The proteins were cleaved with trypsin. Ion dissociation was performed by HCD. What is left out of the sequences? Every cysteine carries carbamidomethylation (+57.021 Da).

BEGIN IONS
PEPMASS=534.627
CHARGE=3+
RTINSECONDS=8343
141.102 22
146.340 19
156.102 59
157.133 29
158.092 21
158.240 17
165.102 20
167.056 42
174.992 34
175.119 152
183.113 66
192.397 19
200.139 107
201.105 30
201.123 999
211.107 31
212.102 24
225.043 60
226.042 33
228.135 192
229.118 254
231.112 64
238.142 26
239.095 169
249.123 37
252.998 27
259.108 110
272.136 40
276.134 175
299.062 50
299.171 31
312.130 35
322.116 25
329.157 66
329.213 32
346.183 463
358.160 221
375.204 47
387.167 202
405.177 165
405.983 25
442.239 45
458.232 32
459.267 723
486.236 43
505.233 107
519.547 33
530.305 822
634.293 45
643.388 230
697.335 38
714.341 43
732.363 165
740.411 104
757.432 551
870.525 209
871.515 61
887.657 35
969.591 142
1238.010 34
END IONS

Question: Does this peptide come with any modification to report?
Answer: No modifications to list.

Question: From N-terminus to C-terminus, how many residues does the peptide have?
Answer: Peptide length = 14 residues.

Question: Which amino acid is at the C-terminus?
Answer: Arginine (R)

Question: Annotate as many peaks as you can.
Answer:
ion	m/z
y1-NH3	158.092
y1	175.119
int QV-CO	200.139
a2	201.123
b2-H2O	211.107
int QV	228.135
b2	229.118
y2-NH3	272.136
int FQ	276.134
int NLA	299.171
y3-NH3	329.157
y3	346.183
b3	358.160
int FQV	375.204
int EFQ-H2O	387.167
int EFQ	405.177
y4-NH3	442.239
y4	459.267
b4	505.233
y5	530.305
y6	643.388
b6-H2O	714.341
b6	732.363
y7-NH3	740.411
y7	757.432
y8	870.525
y9	969.591

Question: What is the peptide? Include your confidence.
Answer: DIEFQVLNLALGNR, probability 99%

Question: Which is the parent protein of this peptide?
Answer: Glycosyltransferase (B9G79_14890, A0A1Z3NBD5, Bdellovibrio bacteriovorus), residues 276 to 289.

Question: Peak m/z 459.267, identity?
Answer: It is y4 at m/z 459.267: the last 4 residues (LGNR), charge 1+.

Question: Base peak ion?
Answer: For m/z 201.123, the assignment is a2: the first 2 residues (DI), charge 1+, minus CO.